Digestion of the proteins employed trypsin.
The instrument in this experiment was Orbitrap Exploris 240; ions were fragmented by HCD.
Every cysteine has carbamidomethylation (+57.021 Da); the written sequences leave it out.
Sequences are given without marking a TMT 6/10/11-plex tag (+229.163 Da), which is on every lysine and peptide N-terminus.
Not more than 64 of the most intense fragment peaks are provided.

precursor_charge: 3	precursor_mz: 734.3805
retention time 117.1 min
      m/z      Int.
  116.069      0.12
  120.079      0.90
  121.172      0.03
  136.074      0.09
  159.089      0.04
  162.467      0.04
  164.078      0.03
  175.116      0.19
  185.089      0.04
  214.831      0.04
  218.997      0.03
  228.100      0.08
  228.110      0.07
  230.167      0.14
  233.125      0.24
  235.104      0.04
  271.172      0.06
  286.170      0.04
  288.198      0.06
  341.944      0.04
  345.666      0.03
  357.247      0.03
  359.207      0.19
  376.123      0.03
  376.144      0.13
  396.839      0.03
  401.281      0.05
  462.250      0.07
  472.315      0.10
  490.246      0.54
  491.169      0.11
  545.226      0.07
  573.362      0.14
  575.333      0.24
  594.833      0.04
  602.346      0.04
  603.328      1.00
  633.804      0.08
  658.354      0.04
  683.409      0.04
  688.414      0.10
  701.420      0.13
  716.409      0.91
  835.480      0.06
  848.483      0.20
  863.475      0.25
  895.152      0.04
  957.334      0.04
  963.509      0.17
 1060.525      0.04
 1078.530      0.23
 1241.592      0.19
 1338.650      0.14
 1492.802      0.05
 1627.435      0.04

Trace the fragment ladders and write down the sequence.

The precursor at m/z 734.3805 with charge 3+ has a neutral mass of 2200.120 Da.

The y series goes from the C-terminus, and its starting value is water plus a proton (19.018):
y1 175.116: +156.098 = R
y2 288.198: +113.082 = L/I
y3 401.281: +113.083 = L/I
y4 472.315: +71.034 = A
y5 573.362: +101.047 = T
y6 701.420: +128.058 = Q
y7 848.483: +147.063 = F
y8 963.509: +115.026 = D
y9 1078.530: +115.021 = D
y10 1241.592: +163.062 = Y
y11 1338.650: +97.058 = P
From: last y ion; to: whole peptide (MH+); difference: 862.48 = a gap (residues unknown)

The b ions, taken from the N-terminus, build up from a proton (1.007):
b1 359.207: +358.200 = E with the terminal +229.16
b2 490.246: +131.039 = M
b3 603.328: +113.082 = L/I
b4 716.409: +113.081 = L/I
b5 863.475: +147.066 = F

Matched to EMLLFPYDDFQTAILR, 2200.144 Da calc. Note that the steps do not separate L from I.

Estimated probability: 99%
Ion assignments: 120.079 immonium F; 136.074 immonium Y; 175.116 y1; 230.167 tag ion; 271.172 y2-NH3; 286.170 internal TAI; 288.198 y2; 359.207 b1; 376.144 internal PYD; 401.281 y3; 462.250 a2; 472.315 y4; 490.246 b2; 491.169 internal PYDD; 573.362 y5; 575.333 a3; 603.328 b3; 683.409 y6-H2O; 688.414 a4; 701.420 y6; 716.409 b4; 835.480 a5; 848.483 y7; 863.475 b5; 963.509 y8; 1060.525 y9-H2O; 1078.530 y9; 1241.592 y10; 1338.650 y11